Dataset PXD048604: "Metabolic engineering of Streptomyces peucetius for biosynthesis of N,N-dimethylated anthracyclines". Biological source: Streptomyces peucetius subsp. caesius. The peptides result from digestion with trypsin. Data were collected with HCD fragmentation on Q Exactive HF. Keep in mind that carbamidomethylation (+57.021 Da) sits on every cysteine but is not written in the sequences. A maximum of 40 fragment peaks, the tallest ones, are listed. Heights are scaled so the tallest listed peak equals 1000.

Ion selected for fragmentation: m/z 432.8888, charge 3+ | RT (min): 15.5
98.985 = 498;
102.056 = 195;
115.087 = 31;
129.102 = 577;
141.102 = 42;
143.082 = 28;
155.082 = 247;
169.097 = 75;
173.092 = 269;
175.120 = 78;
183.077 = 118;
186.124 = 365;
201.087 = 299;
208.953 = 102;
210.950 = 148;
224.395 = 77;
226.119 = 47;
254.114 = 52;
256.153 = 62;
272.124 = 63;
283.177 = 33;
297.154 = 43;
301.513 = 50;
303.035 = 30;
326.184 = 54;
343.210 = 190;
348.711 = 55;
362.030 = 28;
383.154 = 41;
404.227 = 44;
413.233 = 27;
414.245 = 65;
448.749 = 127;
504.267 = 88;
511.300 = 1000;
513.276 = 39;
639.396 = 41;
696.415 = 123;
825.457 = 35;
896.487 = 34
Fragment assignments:
175.120 → y1 +R
343.210 → y3 +PA
414.245 → y4 +A
511.300 → y5 +P
256.153 → y5++
639.396 → y6 +K
696.415 → y7 +G
348.711 → y7++
825.457 → y8 +E
413.233 → y8++
896.487 → y9 +A
448.749 → y9++
513.276 → y10++ +E
201.087 → b2 +EA
272.124 → b3 +A
326.184 → y3-NH3
404.227 → y8-H2O++
504.267 → y10-H2O++
183.077 → b2-H2O
254.114 → b3-H2O
383.154 → b4-H2O
102.056 → a1
173.092 → a2
115.087 → internal AA-CO
141.102 → internal PA-CO
143.082 → internal AA
169.097 → internal PA
186.124 → internal GK
283.177 → internal GKP
Interpretation: EAAEAEGKPAPAR
How sure: 0.99
Competing matches: none found
Modified residues: none | Monoisotopic mass: 1295.6470 Da | Precursor mass error: -1.9 ppm | Cleavages seen: 10 of 12 | Observed mass: 1295.645 Da | Order not shown by the fragments: E1-A2, P11-A12